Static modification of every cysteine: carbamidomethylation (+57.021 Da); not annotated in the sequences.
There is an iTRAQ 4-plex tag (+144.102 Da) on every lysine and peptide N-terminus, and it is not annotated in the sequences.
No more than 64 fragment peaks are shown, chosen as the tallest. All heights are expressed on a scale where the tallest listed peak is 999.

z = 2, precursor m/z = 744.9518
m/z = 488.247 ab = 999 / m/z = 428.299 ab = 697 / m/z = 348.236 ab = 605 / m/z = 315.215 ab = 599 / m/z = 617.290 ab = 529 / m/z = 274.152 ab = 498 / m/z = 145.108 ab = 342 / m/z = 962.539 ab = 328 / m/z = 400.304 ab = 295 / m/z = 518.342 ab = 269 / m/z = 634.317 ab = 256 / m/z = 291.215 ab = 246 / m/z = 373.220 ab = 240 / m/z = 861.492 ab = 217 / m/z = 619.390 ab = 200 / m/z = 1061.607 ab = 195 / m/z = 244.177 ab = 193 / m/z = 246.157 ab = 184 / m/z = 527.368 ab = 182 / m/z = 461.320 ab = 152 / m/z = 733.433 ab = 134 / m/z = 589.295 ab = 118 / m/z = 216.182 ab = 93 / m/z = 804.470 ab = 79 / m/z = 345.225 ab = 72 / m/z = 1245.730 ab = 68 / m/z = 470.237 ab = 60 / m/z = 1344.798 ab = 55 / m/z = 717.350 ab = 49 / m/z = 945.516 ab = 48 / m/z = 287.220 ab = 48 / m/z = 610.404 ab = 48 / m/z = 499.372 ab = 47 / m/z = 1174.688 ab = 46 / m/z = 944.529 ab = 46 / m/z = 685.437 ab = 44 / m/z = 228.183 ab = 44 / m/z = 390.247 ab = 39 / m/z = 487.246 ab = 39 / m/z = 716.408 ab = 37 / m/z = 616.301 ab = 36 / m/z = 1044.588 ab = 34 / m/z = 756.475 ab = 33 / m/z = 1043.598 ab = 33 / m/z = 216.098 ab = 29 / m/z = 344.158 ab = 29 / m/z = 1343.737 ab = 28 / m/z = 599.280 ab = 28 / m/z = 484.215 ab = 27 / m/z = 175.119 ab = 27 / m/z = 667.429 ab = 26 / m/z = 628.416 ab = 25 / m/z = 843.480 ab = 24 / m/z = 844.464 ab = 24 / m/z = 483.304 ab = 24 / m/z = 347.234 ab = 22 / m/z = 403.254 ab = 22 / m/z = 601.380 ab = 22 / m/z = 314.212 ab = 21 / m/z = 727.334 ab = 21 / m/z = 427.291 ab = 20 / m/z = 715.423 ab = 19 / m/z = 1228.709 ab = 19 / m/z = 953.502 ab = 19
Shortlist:
  VAIVTGANTGIGK, probability 99%
Modifications: only the fixed ones; Chemical formula: C60[13C]6H117N17[15N]2O19; Calculated monoisotopic mass: 1487.8915 Da; Intensity explained: 62%; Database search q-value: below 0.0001; Protein: Retinol dehydrogenase 11 (Rdh11, Q9QYF1); Location: 40-52; Species: Mus musculus; Precursor neutral mass: 1487.889 Da
Fragment matches: 145.108 [cleaved tag]; 216.098 [internal-NT]; 216.182 [a1]; 244.177 [b1]; 287.220 [a2]; 291.215 [y1]; 315.215 [b2]; 344.158 [internal-TGAN]; 348.236 [y2]; 400.304 [a3]; 428.299 [b3]; 461.320 [y3]; 499.372 [a4]; 518.342 [y4]; 527.368 [b4]; 601.380 [y5-H2O]; 610.404 [b5-H2O]; 619.390 [y5]; 628.416 [b5]; 667.429 [b6-H2O]; 685.437 [b6]; 715.423 [y6-H2O]; 716.408 [y6-NH3]; 733.433 [y6]; 756.475 [b7]; 804.470 [y7]; 843.480 [y8-H2O]; 844.464 [y8-NH3]; 861.492 [y8]; 944.529 [y9-H2O]; 945.516 [y9-NH3]; 962.539 [y9]; 1043.598 [y10-H2O]; 1044.588 [y10-NH3]; 1061.607 [y10]; 1174.688 [y11]; 1228.709 [y12-NH3]; 1245.730 [y12]

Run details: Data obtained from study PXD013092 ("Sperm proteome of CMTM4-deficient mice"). Sample organism: Mus musculus. The sample: material: sperm; itraq mix: Cmtm4 knockout and wild type. The enzyme used for digestion was trypsin. The peptides were measured on Q Exactive.